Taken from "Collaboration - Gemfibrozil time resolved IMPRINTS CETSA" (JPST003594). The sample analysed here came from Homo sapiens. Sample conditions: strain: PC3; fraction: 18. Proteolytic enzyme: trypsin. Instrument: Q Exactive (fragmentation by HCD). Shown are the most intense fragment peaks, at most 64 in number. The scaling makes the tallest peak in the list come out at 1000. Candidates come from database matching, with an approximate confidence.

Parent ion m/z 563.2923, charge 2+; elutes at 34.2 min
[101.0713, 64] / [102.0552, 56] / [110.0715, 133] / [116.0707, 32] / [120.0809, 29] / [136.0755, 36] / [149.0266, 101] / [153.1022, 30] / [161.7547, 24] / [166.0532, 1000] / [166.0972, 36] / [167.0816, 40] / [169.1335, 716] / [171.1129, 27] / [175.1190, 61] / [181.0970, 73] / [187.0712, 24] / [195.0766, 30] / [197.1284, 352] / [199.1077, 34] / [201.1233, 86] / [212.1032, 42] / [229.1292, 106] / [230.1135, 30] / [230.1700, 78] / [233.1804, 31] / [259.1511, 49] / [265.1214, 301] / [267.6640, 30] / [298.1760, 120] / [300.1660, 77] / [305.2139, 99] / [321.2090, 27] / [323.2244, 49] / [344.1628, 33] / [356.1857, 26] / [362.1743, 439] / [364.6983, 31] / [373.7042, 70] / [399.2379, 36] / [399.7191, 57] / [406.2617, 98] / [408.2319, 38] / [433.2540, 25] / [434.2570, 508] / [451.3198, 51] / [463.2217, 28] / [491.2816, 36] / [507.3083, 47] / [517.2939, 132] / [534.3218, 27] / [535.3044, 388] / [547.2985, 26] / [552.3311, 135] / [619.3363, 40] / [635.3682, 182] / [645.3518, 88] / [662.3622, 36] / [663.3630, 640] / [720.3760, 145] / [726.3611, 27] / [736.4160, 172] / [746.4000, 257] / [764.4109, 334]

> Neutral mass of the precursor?
1124.570 Da, from (m/z − 1.00728) × 2.

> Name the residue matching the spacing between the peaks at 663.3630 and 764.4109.
Difference 101.0479, in line with threonine (T) (residue mass 101.0477).

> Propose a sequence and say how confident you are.
(+304.21)-ETQTPVM(+15.99) (confident)

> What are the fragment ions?
166.0532: y1 +M(+15.99) | 265.1214: y2 +V | 362.1743: y3 +P | 463.2217: y4 +T | 434.2570: b1 +(+304.21)-E | 535.3044: b2 +T | 663.3630: b3 +Q | 764.4109: b4 +T | 201.1233: y2-CH4SO | 298.1760: y3-CH4SO | 344.1628: y3-H2O | 517.2939: b2-H2O | 645.3518: b3-H2O | 746.4000: b4-H2O | 406.2617: a1 | 507.3083: a2 | 635.3682: a3 | 736.4160: a4 | 169.1335: internal PV-CO | 171.1129: internal TP-CO | 181.0970: internal TP-H2O | 197.1284: internal PV | 199.1077: internal TP | 212.1032: internal TQ-H2O | 230.1135: internal TQ | 101.0713: immonium Q | 102.0552: immonium E | 305.2139: tag ion